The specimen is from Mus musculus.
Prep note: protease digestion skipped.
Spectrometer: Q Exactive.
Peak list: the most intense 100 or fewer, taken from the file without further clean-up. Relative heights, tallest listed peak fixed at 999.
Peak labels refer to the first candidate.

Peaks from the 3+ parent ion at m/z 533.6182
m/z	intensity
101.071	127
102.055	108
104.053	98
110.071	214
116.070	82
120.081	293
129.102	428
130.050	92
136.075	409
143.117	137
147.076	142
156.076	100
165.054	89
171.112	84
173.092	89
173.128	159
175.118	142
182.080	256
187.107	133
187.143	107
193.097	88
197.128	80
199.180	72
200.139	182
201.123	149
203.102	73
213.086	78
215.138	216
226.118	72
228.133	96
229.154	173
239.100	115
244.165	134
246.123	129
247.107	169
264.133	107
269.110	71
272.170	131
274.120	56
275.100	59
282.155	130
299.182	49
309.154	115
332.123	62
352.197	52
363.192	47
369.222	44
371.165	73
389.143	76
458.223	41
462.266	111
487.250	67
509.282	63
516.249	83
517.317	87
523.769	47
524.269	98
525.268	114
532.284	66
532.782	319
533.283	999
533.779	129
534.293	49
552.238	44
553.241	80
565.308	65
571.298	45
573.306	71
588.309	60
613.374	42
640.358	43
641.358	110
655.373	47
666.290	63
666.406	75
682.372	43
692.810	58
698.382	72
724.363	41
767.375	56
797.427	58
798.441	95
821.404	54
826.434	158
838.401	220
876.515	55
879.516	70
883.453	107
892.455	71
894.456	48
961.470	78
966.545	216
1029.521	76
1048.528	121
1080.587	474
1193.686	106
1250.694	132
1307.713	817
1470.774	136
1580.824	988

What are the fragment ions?
y1 +R 175.12 | y2 +P 272.17 | y3 +P 369.22 | y8 879.52 | y9 +S 966.55 | y10 +N 1080.59 | y11 +L 1193.69 | y12 +G 1250.69 | y13 +G 1307.71 | y14 +Y 1470.77 | y3-17 352.20 | b2-18 274.12 | b2-17 275.10 | b3-17 332.12 | b4-17 389.14 | b9-18^2 458.22 | a1 101.07 | a2 264.13 | int(GGL) 228.13 | imm(Y) 136.08

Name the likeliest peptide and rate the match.
1) QYGGLNSGRPVTPPR (0.99)

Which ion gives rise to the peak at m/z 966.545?
mz=966.545; ion=y9; description=the last 9 residues (SGRPVTPPR), charge 1+

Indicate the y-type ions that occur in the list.
y1, y2, y3, y8, y9, y10, y11, y12, y13 and y14.